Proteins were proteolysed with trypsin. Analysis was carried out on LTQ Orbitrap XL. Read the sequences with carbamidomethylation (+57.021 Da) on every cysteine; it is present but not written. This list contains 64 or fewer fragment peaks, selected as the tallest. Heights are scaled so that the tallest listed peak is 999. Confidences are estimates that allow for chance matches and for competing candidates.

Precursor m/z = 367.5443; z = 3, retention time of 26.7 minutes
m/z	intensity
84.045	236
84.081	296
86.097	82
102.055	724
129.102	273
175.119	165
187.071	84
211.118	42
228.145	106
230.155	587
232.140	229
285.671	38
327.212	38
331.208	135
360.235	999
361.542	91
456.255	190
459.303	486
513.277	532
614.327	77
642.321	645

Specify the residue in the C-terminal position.
K (lysine).

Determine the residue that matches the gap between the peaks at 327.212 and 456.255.
A residue mass of 129.043, that of glutamate (E), matches the observed gap of 129.043.

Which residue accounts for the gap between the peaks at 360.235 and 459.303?
Taking the difference yields 99.068, in agreement with valine (V), residue mass 99.068.

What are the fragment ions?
{"360.235": "y3 +GRK", "459.303": "y4 +V", "230.155": "y4++", "228.145": "b2 +AR", "327.212": "b3 +V", "456.255": "b4 +E", "513.277": "b5 +G", "642.321": "b6 +E", "129.102": "y1-H2O", "285.671": "y5-H2O++", "211.118": "b2-NH3", "614.327": "a6", "361.542": "prec-H2O+++", "187.071": "int. EG", "84.045": "immonium E-H2O", "84.081": "immonium K-NH3", "102.055": "immonium E"}

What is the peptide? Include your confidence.
ARVEGEVGRK
P(correct): 99%

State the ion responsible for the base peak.
That's y3 at m/z 360.235, in other words the last 3 residues (GRK), charge 1+.

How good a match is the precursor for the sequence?
Taking 367.5439 as the calculated m/z, the error equals +1.1 ppm.

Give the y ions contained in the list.
y3 and y4.

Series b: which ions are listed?
b2, b3, b4, b5 and b6.